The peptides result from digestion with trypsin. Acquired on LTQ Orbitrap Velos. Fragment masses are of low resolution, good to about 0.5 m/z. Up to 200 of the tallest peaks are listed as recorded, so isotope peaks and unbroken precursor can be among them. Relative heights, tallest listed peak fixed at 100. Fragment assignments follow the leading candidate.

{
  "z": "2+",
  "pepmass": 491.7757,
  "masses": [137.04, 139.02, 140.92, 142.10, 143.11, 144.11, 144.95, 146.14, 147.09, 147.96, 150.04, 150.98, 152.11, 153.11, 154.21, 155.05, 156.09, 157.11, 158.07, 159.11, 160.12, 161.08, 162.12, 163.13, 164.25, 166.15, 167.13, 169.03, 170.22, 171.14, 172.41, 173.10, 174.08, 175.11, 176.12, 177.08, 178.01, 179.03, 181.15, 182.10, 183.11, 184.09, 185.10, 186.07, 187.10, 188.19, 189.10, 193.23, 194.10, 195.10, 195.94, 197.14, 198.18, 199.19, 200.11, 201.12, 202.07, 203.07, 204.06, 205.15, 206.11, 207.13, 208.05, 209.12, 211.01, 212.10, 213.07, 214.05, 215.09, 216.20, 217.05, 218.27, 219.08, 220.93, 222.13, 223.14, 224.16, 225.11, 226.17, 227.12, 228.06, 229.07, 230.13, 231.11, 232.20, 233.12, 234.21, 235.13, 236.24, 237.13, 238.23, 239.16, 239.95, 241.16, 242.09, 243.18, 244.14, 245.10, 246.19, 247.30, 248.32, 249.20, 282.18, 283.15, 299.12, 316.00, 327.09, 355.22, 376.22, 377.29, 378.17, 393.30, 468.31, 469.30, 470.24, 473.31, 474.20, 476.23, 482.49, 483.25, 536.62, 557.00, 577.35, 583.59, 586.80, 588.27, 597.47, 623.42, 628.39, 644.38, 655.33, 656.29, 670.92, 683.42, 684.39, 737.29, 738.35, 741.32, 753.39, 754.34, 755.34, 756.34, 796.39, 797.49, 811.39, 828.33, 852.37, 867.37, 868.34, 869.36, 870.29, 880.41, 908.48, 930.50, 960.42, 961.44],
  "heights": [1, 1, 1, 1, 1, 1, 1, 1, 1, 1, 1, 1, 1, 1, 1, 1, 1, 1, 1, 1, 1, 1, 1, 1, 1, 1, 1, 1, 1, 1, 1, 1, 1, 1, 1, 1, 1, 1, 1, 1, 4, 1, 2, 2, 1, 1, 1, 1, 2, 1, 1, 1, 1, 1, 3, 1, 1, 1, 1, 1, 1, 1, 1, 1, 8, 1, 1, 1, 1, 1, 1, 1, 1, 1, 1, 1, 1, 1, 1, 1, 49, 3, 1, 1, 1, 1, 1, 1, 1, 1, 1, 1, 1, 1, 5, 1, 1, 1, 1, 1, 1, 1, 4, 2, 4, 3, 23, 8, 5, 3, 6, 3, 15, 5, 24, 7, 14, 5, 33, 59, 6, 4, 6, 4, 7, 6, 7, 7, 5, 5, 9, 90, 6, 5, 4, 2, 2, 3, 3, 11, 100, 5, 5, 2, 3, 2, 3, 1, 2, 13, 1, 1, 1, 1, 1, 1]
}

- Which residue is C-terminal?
  Lysine (K)

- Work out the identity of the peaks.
  200.11 is a2+, 211.01 is b2-NH3+, 228.06 is b2+, 242.09 is y2+, 299.12 is a3+, 327.09 is b3+, 355.22 is y3+, 378.17 is y6++, 470.24 is y4+, 482.49 is precursor-H2O++, 628.39 is b5+, 656.29 is y5+, 741.32 is b6+, 755.34 is y6+, 756.34 is y6+ M+1, 811.39 is b7-NH3+, 852.37 is y7-NH3+, 869.36 is y7+, 870.29 is y7+ M+1

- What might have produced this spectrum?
  1. LNVWDLSK[+8.0142] | 0.99

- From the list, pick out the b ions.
  b2, b3, b5 and b6.

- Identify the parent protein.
  Histone-binding protein RBBP4 (RBBP4, Q09028), residues 342 to 349 (other genes whose proteins hold it: 1).